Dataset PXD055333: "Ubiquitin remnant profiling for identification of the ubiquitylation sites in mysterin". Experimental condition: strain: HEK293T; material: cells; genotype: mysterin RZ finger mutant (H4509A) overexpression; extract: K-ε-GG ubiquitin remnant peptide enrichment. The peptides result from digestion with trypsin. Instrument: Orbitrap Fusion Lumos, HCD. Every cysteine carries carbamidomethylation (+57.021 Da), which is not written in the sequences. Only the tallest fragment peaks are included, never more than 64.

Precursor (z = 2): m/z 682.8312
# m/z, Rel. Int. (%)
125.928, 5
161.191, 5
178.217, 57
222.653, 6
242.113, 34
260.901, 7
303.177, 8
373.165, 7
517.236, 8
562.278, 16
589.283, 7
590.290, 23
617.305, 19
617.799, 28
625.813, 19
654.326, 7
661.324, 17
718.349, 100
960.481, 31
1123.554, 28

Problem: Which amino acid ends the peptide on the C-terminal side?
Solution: R (arginine).

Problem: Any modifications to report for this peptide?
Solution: Yes. The peptide carries the following: acetylation on the N-terminus and a diglycine remnant of ubiquitin on K4.

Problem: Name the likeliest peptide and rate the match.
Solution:
1) (+42.01)-AQYK(+114.04)GAASEAGR (0.99)

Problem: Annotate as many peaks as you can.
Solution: 242.113 [b2], 303.177 [y3], 562.278 [y10++], 590.290 [y6], 617.305 [y11-H2O++], 617.799 [y11-NH3++], 661.324 [y7], 718.349 [y8], 960.481 [y9], 1123.554 [y10]